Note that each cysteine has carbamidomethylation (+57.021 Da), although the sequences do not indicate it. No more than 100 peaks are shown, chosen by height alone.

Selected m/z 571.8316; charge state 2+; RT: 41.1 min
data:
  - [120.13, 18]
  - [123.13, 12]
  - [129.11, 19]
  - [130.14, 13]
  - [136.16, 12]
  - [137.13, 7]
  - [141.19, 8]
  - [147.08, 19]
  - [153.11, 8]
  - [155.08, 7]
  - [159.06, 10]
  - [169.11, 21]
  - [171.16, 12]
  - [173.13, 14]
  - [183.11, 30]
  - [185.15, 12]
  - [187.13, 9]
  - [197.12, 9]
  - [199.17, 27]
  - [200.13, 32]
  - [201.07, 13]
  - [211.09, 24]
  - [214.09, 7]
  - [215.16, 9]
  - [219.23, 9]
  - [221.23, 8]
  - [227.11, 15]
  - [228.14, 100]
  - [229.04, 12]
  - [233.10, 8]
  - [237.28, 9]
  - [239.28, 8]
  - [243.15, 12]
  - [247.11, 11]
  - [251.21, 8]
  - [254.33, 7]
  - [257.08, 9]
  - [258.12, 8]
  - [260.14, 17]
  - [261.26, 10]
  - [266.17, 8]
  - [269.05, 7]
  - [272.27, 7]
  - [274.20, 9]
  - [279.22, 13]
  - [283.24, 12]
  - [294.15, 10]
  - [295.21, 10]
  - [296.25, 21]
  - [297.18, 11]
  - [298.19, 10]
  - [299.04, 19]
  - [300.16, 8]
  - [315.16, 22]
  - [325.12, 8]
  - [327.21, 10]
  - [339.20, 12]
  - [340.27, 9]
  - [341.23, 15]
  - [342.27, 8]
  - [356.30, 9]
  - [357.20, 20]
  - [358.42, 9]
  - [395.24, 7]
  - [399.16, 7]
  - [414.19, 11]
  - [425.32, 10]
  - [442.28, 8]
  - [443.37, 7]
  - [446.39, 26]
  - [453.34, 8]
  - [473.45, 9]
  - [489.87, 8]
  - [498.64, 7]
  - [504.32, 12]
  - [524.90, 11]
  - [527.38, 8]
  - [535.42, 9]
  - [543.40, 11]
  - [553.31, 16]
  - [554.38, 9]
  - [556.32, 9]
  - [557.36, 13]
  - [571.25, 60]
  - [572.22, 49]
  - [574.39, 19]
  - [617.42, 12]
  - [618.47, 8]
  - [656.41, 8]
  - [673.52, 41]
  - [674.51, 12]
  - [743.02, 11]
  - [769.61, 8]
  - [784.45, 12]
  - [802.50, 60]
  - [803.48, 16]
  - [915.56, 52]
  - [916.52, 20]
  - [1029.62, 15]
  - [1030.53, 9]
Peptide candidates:
#1 LNIEVQWLK [0.99]
Matched intensity: 38% | Source protein: Adenylosuccinate lyase (purB, P57351)
Fragment matches: 129.11 = y1-H2O | 147.08 = y1 | 159.06 = Imm-W | 200.13 = a2 | 211.09 = b2-NH3 | 228.14 = b2 | 243.15 = y2-NH3 | 260.14 = y2 | 341.23 = b3 | 442.28 = a4 | 446.39 = y3 | 453.34 = b4-NH3 | 557.36 = y4-NH3 | 574.39 = y4 | 656.41 = y5-NH3 | 673.52 = y5 | 674.51 = y5 isotope | 784.45 = y6-H2O | 802.50 = y6 | 803.48 = y6 isotope | 915.56 = y7 | 916.52 = y7 isotope | 1029.62 = y8 | 1030.53 = y8 isotope

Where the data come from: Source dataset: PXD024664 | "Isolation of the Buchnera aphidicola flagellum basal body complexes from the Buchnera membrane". In terms of species, the sample is from Buchnera aphidicola str. APS (Acyrthosiphon pisum). Conditions of this sample: strain: APS (symbiont of Acyrthosiphon pisum); material: Buchnera cells isolated from pea aphids; host: Acyrthosiphon pisum line LSR1, 4th instar. The digest was prepared with trypsin. Mass spectrometer: Orbitrap Fusion. Fragment masses are of low resolution, good to about 0.5 m/z.